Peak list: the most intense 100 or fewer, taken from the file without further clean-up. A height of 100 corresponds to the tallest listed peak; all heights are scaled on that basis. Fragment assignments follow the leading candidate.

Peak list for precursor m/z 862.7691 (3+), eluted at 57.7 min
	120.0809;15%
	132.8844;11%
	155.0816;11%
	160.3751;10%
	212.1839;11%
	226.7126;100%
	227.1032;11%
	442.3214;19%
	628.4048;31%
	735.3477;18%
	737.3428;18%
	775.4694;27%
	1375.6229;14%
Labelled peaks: 628.4048 b3, 775.4694 b4, 442.3214 b2, 735.3477 y7, 120.0809 imm F, 1375.6229 y12, 227.1032 int. PE, 155.0816 int. PG
Match: [+229.1629]-LVWFPGANPPEWLDGSMIGDR
How sure: good, 90%
Modifications: a TMT 6/10/11-plex tag on the N-terminus; Molecular formula: C117[13C]4H177N28[15N]O32S; Monoisotopic mass: 2585.2940 Da; Matched intensity: 49%; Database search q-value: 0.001; Observed mass: 2585.285 Da

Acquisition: Organism: Arabidopsis thaliana. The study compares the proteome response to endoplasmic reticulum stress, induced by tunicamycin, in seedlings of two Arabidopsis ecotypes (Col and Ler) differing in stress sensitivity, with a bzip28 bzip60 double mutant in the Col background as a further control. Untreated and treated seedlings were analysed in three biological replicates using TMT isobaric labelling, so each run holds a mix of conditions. Experimental condition: material: whole seedlings. For digestion, trypsin was used. For these measurements the instrument was Q Exactive and fragmentation was done by HCD.